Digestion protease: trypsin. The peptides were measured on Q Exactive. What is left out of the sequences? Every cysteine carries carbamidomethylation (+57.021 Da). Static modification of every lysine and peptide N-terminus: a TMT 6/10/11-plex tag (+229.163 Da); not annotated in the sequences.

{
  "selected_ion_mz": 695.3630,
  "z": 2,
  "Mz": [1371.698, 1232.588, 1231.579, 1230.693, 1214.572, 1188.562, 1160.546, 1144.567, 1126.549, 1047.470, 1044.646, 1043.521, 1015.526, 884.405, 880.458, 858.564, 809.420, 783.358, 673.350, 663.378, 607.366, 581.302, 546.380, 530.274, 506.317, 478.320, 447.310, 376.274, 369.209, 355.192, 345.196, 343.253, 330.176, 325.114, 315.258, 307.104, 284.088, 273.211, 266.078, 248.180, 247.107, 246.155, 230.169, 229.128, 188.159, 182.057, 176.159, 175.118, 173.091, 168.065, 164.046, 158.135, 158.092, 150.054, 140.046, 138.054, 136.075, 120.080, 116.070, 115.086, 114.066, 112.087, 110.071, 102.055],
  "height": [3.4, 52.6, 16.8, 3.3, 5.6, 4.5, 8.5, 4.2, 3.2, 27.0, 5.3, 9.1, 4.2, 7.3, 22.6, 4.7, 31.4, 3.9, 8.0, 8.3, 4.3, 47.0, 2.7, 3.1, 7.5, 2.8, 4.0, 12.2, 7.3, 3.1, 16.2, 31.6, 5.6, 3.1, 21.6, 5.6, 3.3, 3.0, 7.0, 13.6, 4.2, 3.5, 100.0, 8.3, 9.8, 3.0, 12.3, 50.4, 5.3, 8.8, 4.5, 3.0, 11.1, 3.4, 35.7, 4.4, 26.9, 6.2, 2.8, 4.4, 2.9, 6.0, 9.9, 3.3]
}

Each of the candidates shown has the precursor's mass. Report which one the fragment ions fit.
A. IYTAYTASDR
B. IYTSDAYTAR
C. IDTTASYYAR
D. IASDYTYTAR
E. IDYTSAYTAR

Select B (IYTSDAYTAR). Matched b and y ions stand at 7 for A, 13 for B, 5 for C, 7 for D and 9 for E.

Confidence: 99%
Fragment annotation: 175.118 (y_1) | 246.155 (y_2) | 581.302 (y_5) | 783.358 (y_7) | 884.405 (y_8) | 1047.470 (y_9) | 343.253 (b_1) | 506.317 (b_2) | 607.366 (b_3) | 809.420 (b_5) | 880.458 (b_6) | 1043.521 (b_7) | 1144.567 (b_8) | 158.092 (y_1-NH3) | 229.128 (y_2-NH3) | 330.176 (y_3-NH3) | 1126.549 (b_8-H2O) | 315.258 (a_1) | 478.320 (a_2) | 1015.526 (a_7) | 173.091 (internal TA) | 112.087 (immonium R-NH3) | 136.075 (immonium Y) | 230.169 (cleaved tag)